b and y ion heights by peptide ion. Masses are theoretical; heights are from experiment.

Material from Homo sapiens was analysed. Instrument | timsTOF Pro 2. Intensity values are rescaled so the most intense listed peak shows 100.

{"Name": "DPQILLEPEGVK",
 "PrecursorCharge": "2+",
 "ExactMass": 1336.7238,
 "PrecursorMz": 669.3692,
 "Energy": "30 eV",
 "peakList": [[432.245, 14, "y4"], [567.314, 42, "b5"], [658.341, 100, "y6"], [680.398, 15, "b6"], [771.425, 57, "y7"], [809.440, 12, "b7"], [1125.651, 10, "y10"], [1191.626, 7, "b11"]]}

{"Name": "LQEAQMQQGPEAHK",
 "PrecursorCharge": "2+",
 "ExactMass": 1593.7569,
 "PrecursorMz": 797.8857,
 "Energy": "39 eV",
 "peakList": [[242.150, 65, "b2"], [355.209, 100, "y3"], [371.193, 87, "b3"], [442.230, 45, "b4"], [570.288, 49, "b5"], [581.304, 44, "y5"], [638.326, 85, "y6"], [701.329, 66, "b6"], [766.384, 28, "y7"], [829.387, 30, "b7"], [894.443, 48, "y8"], [957.446, 37, "b8"], [1014.467, 24, "b9"], [1025.483, 58, "y9"], [1153.542, 29, "y10"], [1224.579, 10, "y11"], [1353.622, 37, "y12"]]}

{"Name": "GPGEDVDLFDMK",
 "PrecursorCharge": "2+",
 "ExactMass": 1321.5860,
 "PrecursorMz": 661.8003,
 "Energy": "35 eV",
 "peakList": [[278.153, 98, "y2"], [341.146, 45, "b4"], [540.249, 52, "y4"], [768.360, 100, "y6"], [783.352, 56, "b8"], [867.428, 58, "y7"], [982.455, 47, "y8"], [1111.498, 38, "y9"], [1168.519, 18, "y10"]]}

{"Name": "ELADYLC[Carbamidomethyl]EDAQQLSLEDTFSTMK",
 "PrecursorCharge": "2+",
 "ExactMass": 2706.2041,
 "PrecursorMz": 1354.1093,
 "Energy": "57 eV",
 "peakList": [[379.201, 56, "y3"], [466.233, 65, "y4"], [592.261, 61, "b5"], [613.301, 48, "y5"], [705.345, 61, "b6"], [714.349, 100, "y6"], [829.376, 69, "y7"], [865.376, 70, "b7"], [958.419, 64, "y8"], [994.419, 40, "b8"], [1071.503, 61, "y9"], [1109.446, 55, "b9"], [1158.535, 59, "y10"], [1180.483, 47, "b10"], [1271.619, 14, "y11"], [1308.541, 34, "b11"], [1399.677, 27, "y12"], [1527.736, 6, "y13"], [1549.684, 19, "b13"]]}

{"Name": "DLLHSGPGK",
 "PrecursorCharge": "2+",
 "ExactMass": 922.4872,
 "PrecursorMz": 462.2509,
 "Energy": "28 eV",
 "peakList": [[301.187, 88, "y3"], [358.208, 77, "y4"], [445.241, 46, "y5"], [479.261, 56, "b4"], [566.293, 58, "b5"], [582.299, 77, "y6"], [623.315, 33, "b6"], [695.383, 100, "y7"]]}

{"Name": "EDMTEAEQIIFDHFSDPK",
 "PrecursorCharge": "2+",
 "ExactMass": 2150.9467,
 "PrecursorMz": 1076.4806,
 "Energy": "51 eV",
 "peakList": [[244.166, 73, "y2"], [359.193, 78, "y3"], [477.165, 71, "b4"], [593.293, 63, "y5"], [606.208, 62, "b5"], [677.245, 70, "b6"], [730.352, 100, "y6"], [806.287, 91, "b7"], [845.379, 75, "y7"], [934.346, 73, "b8"], [992.447, 61, "y8"], [1047.430, 55, "b9"], [1105.531, 73, "y9"], [1160.514, 32, "b10"], [1218.615, 32, "y10"], [1346.674, 55, "y11"], [1475.717, 49, "y12"]]}

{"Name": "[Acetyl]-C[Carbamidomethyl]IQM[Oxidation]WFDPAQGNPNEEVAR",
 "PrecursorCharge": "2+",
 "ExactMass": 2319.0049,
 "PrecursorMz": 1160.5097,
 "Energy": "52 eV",
 "peakList": [[246.156, 23, "y2"], [345.224, 15, "y3"], [474.267, 48, "y4"], [603.310, 18, "y5"], [717.353, 15, "y6"], [814.405, 95, "y7"], [924.374, 12, "b6"], [928.448, 14, "y8"], [985.470, 100, "y9"], [1113.528, 39, "y10"], [1184.565, 10, "y11"], [1281.618, 42, "y12"], [1396.645, 21, "y13"], [1543.714, 12, "y14"]]}

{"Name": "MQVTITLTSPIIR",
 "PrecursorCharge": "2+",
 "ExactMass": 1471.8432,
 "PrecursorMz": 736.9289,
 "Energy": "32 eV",
 "peakList": [[260.106, 50, "b2"], [359.175, 39, "b3"], [460.222, 38, "b4"], [498.340, 30, "y4"], [573.307, 22, "b5"], [585.372, 39, "y5"], [674.354, 15, "b6"], [686.420, 69, "y6"], [787.438, 26, "b7"], [799.504, 44, "y7"], [888.486, 12, "b8"], [900.551, 100, "y8"], [975.518, 15, "b9"], [1013.635, 34, "y9"], [1114.683, 28, "y10"], [1213.751, 37, "y11"], [1341.810, 12, "y12"]]}

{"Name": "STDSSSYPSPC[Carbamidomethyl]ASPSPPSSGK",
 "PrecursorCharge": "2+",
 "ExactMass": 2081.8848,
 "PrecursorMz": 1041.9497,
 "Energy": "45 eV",
 "peakList": [[565.210, 46, "b6"], [572.304, 90, "y6"], [728.273, 86, "b7"], [756.389, 58, "y8"], [825.326, 41, "b8"], [843.421, 63, "y9"], [912.358, 63, "b9"], [1171.541, 75, "y12"], [1240.479, 100, "b12"], [1327.511, 87, "b13"], [1355.626, 40, "y14"]]}

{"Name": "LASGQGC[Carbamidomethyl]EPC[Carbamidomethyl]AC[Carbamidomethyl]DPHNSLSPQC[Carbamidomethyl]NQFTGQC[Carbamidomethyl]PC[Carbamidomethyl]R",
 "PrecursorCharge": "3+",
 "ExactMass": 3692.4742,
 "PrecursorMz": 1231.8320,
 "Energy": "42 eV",
 "peakList": [[592.233, 47, "y4"], [777.313, 100, "y6"], [803.335, 64, "b8"], [826.840, 85, "y13++"], [921.354, 76, "b17++"], [1021.412, 72, "b19++"], [1144.491, 48, "y19++"], [1202.005, 83, "y20++"], [1267.531, 55, "y10"], [1291.486, 46, "b12"], [1408.568, 76, "b25++"]]}

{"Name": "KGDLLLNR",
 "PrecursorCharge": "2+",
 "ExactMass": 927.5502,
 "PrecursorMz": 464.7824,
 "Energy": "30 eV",
 "peakList": [[289.162, 21, "y2"], [301.151, 18, "b3"], [402.246, 37, "y3"], [414.235, 19, "b4"], [515.330, 29, "y4"], [527.319, 14, "b5"], [628.414, 52, "y5"], [743.441, 17, "y6"], [800.462, 100, "y7"]]}

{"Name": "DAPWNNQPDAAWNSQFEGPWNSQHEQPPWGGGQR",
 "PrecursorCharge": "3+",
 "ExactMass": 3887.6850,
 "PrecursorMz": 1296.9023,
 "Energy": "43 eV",
 "peakList": [[826.348, 47, "b7"], [854.427, 75, "y8"], [1023.962, 100, "y18++"], [1109.465, 42, "b10"], [1205.041, 61, "y21++"], [1262.063, 86, "y22++"]]}